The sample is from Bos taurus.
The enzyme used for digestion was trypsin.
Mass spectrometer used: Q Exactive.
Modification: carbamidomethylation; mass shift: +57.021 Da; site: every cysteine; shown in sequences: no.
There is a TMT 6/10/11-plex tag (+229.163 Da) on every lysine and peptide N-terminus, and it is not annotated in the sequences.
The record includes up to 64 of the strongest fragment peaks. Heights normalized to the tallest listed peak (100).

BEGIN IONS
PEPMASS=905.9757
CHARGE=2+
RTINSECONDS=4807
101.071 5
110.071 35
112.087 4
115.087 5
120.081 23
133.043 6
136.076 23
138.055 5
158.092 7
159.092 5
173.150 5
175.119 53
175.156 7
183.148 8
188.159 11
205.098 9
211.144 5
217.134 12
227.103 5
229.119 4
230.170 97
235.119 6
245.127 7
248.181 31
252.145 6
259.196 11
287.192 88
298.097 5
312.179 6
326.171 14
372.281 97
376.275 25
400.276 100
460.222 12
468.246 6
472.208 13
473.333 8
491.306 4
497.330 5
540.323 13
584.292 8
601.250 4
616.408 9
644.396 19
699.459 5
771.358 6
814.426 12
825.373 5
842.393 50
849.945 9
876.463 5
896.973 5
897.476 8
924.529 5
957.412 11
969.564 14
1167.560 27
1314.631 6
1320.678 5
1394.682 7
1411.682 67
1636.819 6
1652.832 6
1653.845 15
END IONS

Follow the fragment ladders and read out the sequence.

Since the precursor at m/z 905.9757 has charge 2+, its neutral mass is 1809.937 Da.

y ladder from the C-terminus, baseline water + proton = 19.018:
y1 175.119: +156.101 = R
y2 312.179: +137.060 = H
y3 472.208: +160.029 = C(+57.02)
y4 601.250: +129.042 = E
y6 771.358: +170.108 = a gap that may be A + V, or G + L/I (this step gives no order)
y7 842.393: +71.035 = A
y8 957.412: +115.019 = D
y10 1167.560: +210.148 = a gap that may be L/I + P (this step gives no order)
y11 1314.631: +147.071 = F
y12 1411.682: +97.051 = P
From the last y ion to the whole peptide (MH+): 399.26 = a gap that may be A + V, or G + L/I, after taking off the terminal +229.16 (this step gives no order)

b series, read from the N-terminus, starting from a proton (1.007):
b1 287.192: +286.185 = G with the terminal +229.16
b2 400.276: +113.084 = L/I
b3 497.330: +97.054 = P
b4 644.396: +147.066 = F
b? 969.564: +325.168 = a stretch that the mass alone does not identify
b? 1636.819: +667.255 = a stretch that the mass alone does not identify
The whole peptide (MH+ - H2O) lies 156.11 above the last b ion, matching R

Combined: GLPF[gap 210.148]DA[gap 170.108]ECHR. These steps give only the mass of each gap. Leu and Ile weigh the same, so both are written L.

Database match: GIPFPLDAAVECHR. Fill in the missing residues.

210.148 = PL (calculated 210.137)
170.108 = AV (calculated 170.106)
The whole peptide comes to 1809.940 Da, against 1809.937 measured.

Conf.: near certain
Peak labels: 110.071 imm(H), 112.087 imm(R-NH3), 120.081 imm(F), 133.043 imm(C(cam)), 158.092 y_1-NH3, 175.119 y_1, 183.148 int IP-CO, 211.144 int IP, 217.134 int PF-CO, 229.119 int LD, 230.170 whole tag, 245.127 int PF, 259.196 a_1, 287.192 b_1, 298.097 int CH, 312.179 y_2, 326.171 int PLD, 372.281 a_2, 400.276 b_2, 468.246 int PLDAA, 472.208 y_3, 497.330 b_3, 601.250 y_4, 644.396 b_4, 771.358 y_6, 825.373 y_7-NH3, 842.393 y_7, 896.973 parent-H2O^2+, 897.476 parent-NH3^2+, 957.412 y_8, 969.564 b_7, 1167.560 y_10, 1314.631 y_11, 1411.682 y_12, 1636.819 b_13